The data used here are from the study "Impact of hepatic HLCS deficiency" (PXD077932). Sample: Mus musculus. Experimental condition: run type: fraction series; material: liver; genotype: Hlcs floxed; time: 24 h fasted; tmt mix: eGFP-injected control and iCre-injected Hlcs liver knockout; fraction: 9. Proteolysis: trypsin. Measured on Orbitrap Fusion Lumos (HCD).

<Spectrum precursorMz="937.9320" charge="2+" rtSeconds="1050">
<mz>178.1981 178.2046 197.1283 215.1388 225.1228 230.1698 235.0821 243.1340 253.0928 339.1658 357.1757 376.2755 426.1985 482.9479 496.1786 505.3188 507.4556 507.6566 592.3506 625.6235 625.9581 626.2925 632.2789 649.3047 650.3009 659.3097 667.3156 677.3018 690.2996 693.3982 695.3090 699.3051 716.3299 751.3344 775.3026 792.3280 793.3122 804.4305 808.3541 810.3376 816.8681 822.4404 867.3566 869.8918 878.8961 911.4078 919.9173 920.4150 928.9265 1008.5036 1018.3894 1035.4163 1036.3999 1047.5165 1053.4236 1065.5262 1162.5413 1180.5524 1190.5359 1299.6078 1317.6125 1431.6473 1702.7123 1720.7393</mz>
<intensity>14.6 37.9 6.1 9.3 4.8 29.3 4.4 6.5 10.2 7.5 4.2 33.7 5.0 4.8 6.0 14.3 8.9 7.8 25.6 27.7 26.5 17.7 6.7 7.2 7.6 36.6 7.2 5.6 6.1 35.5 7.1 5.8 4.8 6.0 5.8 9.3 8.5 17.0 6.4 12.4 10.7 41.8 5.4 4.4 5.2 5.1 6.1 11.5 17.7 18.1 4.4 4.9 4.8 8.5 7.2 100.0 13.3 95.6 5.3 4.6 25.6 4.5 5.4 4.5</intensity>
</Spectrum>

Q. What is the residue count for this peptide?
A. Number of residues: 15.

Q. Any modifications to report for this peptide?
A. Yes - a TMT 6/10/11-plex tag on K15.

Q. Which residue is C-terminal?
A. Lysine [K].

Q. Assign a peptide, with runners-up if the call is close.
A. ELNSNHDGADETSEK[+229.1629]
Confidence in the match: near certain

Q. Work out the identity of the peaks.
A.
mz,ion
215.1388,a2
225.1228,b2-18
230.1698,tag ion
243.1340,b2
253.0928,internal HD
339.1658,b3-18
357.1757,b3
376.2755,y1
426.1985,b4-18
505.3188,y2
592.3506,y3
650.3009,y10-18(2+)
659.3097,y10(2+)
667.3156,a6
677.3018,b6-18
693.3982,y4
695.3090,b6
716.3299,y11(2+)
751.3344,y12-17(2+)
792.3280,b7-18
793.3122,b7-17
804.4305,y5-18
808.3541,y13-17(2+)
810.3376,b7
816.8681,y13(2+)
822.4404,y5
867.3566,b8
928.9265,prec-18(2+)
1008.5036,y7
1035.4163,b10-18
1036.3999,b10-17
1047.5165,y8-18
1053.4236,b10
1065.5262,y8
1162.5413,y9-18
1180.5524,y9
1299.6078,y10-18
1317.6125,y10
1431.6473,y11